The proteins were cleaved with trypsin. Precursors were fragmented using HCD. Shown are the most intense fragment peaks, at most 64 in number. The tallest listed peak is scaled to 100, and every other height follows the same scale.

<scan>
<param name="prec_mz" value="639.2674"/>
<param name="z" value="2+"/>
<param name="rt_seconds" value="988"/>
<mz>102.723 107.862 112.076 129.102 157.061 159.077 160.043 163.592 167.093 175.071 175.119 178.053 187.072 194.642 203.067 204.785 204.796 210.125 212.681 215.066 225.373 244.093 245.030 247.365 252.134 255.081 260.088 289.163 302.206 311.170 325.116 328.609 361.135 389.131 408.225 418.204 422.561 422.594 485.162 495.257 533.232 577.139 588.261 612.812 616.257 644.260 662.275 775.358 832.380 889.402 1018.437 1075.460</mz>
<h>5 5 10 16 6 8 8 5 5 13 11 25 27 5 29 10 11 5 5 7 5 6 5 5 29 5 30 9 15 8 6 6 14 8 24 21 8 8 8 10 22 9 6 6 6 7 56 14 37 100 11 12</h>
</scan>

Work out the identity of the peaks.
175.119 is y(1); 289.163 is y(2); 418.204 is y(3); 533.232 is y(4); 662.275 is y(5); 775.358 is y(6); 832.380 is y(7); 889.402 is y(8); 1018.437 is y(9); 1075.460 is y(10); 203.067 is b(2); 260.088 is b(3); 389.131 is b(4); 616.257 is b(7); 644.260 is y(5)-H2O; 485.162 is b(6)-H2O; 175.071 is a(2); 361.135 is a(4); 588.261 is a(7); 159.077 is internal GE-CO; 187.072 is internal GE; 244.093 is internal EN

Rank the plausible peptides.
SDGEGGIEDENR 99%

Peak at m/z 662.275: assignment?
Peak m/z 662.275 -> y(5): the last 5 residues (EDENR), charge 1+.

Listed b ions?
b2, b3, b4 and b7.

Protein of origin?
Nuclear pore complex protein Nup205 (NUP205, Q92621), residues 1153 to 1164.

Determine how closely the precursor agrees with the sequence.
Since the calculated m/z is 639.2657, the error works out to +2.7 ppm.